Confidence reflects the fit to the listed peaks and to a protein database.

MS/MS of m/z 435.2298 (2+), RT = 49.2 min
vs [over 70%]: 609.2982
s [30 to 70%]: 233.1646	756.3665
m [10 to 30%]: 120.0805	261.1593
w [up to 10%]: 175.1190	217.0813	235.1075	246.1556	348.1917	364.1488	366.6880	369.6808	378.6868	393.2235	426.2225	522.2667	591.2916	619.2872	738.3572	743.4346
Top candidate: LFSEFAR (very strong)
Molecular formula: C41H60N10O11 | Calculated monoisotopic mass: 868.4443 Da | Precursor mass error: +0.9 ppm | Bonds covered: 6 of 6 | Protein: Pre-mRNA-splicing factor cwf3 (cwf3, Q9P7R9) | Species: Schizosaccharomyces pombe | Precursor neutral mass: 868.445 Da | Order not shown by the fragments: none
Matched peaks: y5 (609.30); a2 (233.16); y6 (756.37); immonium F (120.08); b2 (261.16); y3 (393.22); y4 (522.27); y6-H2O (738.36); precursor-H2O²⁺ (426.22); y6-H2O²⁺ (369.68); y1 (175.12); y6²⁺ (378.69); y5-H2O (591.29); int FSE (364.15); int SE (217.08); b3 (348.19); y2 (246.16); int FS (235.11)

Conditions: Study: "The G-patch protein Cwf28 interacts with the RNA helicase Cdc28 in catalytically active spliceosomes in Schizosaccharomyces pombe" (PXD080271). organism=Schizosaccharomyces pombe. Experimental condition: strain: h- cwf28-TAP::KanMX4; genotype: Cwf28 C-terminally TAP-tagged; material: tandem affinity purification eluate from cells; treatment: bait: Cwf28-TAP; medium: YE + 5S, 32 °C; extract: tandem affinity purification, tryptic digest. The digestion used trypsin. The spectra come from LTQ Orbitrap Elite, and fragmentation was by HCD.